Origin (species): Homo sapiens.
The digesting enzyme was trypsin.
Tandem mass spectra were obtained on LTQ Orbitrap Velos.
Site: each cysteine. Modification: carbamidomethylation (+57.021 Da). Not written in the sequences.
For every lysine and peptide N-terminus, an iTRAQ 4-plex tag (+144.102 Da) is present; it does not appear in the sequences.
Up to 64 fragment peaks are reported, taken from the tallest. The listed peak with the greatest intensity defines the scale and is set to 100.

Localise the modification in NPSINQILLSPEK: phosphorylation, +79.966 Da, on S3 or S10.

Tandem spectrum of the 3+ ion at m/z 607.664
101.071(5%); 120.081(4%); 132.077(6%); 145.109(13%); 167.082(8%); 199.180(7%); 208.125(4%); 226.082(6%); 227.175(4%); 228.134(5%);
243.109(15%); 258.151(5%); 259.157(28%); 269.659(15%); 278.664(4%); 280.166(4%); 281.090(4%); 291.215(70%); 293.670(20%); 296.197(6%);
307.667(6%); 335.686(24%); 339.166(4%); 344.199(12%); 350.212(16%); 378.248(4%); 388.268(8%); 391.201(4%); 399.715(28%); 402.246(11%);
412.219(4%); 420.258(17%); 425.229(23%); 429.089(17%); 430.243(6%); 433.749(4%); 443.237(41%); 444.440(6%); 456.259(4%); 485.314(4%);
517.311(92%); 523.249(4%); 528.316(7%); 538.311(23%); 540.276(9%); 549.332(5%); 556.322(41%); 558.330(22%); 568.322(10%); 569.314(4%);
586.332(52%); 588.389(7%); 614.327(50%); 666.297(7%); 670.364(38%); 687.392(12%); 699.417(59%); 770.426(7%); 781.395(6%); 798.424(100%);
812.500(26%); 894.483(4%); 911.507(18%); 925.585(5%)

Putting the modification on S10 matches b3 at 443.237, b4 at 556.322 and b6 at 798.424; putting it on S3 does not. Assigned site S10: NPSINQILLS[+79.9663]PEK.

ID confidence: very strong, 99%
Fragment annotation: 798.424: b6, 517.311: y3, 291.215: y1, 699.417: y5-H3PO4, 586.332: y4-H3PO4, 443.237: b3, 556.322: b4, 670.364: b5, 812.500: y6-H3PO4, 538.311: b4-H2O, 425.229: b3-H2O, 293.670: y4-H3PO4 2+, 911.507: b7, 420.258: y2, 350.212: y5-H3PO4 2+, 243.109: int NQ, 145.109: whole tag, 402.246: y2-H2O, 540.276: int PSINQ, 770.426: a6, 199.180: int IL-CO, 666.297: y4-H2O, 781.395: b6-NH3, 228.134: int IN, 101.071: immonium Q, 925.585: y7-H3PO4, 894.483: b7-NH3, 227.175: int IL, 281.090: int LS[+79.9663], 412.219: int PSIN